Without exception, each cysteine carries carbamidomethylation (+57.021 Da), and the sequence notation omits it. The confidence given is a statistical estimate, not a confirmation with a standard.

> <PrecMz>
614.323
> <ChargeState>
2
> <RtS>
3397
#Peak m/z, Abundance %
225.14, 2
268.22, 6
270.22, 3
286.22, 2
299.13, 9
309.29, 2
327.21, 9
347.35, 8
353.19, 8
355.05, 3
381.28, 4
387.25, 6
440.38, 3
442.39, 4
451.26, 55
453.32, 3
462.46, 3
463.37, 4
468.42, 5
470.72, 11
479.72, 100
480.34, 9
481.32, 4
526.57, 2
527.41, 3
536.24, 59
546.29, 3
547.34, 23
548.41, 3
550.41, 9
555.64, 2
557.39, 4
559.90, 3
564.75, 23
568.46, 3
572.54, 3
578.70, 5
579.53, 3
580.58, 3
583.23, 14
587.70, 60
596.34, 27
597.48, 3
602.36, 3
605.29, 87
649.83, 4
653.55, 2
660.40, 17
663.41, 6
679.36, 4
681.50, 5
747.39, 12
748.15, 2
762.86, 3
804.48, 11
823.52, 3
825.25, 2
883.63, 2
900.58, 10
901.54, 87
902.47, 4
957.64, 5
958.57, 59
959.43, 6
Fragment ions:
268.22 y2-H2O+
270.22 b3+
286.22 y2+
299.13 a4+
309.29 b4-H2O+
327.21 b4+
387.25 y3+
451.26 y8++
453.32 a6+
463.37 b6-H2O+
479.72 y9++
536.24 y10++
547.34 y4+
548.41 y4+ 13C
550.41 b7-H2O+
564.75 y11++
568.46 b7+
605.29 parent-H2O++
660.40 y5+
663.41 b8-H2O+
681.50 b8+
747.39 y6+
804.48 y7+
823.52 b9-H2O+
901.54 y8+
902.47 y8+ 13C
958.57 y9+
959.43 y9+ 13C
Assignment: VGIGPGSICTTR(+10) (confidence 0.99)
Elemental formula: C44[13C]6H88N12[15N]4O17S
Calculated mass: 1226.6317 Da
Backbone bonds with an ion: 10 of 11
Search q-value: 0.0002
Taxon: Staphylococcus aureus
Neutral mass: 1226.631 Da
Order not shown by the fragments: T11-R12

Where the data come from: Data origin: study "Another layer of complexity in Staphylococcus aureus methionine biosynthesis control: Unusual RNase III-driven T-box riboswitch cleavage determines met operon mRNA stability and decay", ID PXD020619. Species of origin: Staphylococcus aureus subsp. aureus str. Newman. The protease used was trypsin. Peptide fragmentation: CID. Low-resolution MS/MS; allow 0.5 m/z on fragment masses.